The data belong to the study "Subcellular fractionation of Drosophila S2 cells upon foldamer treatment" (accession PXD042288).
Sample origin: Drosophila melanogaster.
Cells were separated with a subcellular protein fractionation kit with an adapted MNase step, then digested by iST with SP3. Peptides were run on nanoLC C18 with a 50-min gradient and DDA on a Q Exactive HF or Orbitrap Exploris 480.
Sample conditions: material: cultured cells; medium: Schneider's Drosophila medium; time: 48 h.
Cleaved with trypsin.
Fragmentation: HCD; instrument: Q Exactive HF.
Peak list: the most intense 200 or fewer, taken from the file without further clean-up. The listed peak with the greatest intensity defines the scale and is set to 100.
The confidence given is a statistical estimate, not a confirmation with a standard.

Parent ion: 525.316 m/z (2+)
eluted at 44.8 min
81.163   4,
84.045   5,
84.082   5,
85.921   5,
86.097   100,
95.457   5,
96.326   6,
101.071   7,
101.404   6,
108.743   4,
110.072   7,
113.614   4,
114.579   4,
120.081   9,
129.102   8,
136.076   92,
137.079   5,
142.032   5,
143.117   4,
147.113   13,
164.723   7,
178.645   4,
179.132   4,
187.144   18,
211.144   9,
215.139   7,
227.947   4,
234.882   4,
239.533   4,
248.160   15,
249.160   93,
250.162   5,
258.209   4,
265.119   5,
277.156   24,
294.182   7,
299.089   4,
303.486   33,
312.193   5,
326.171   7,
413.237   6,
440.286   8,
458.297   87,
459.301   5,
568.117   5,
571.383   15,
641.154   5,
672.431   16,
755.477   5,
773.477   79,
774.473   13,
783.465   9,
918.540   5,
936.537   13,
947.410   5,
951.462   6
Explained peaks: 147.11: y1, 248.16: y2, 458.30: y4, 571.38: y5, 672.43: y6, 773.48: y7, 936.54: y8, 277.16: b2, 129.10: y1-H2O, 440.29: y4-H2O, 918.54: y8-H2O, 249.16: a2, 187.14: int TL-CO, 211.14: int LP, 215.14: int TL, 265.12: int YT, 294.18: int TLP-H2O, 312.19: int TLP, 413.24: int TTLP, 84.08: K-NH3 immonium, 86.10: L/I immonium, 136.08: Y immonium, 137.08: Y immonium M+1, 250.16: a2 M+1, 459.30: y4 M+1
Peptide call: LYTTLPLTK - very strong
Mods: none
Elemental formula: C50H84N10O14
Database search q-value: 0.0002
From protein: Eukaryotic translation initiation factor 3 subunit L (eIF3l, Q9VTU4)
Residues: 438-446
Protein's organism: Drosophila melanogaster
Neutral mass: 1048.617 Da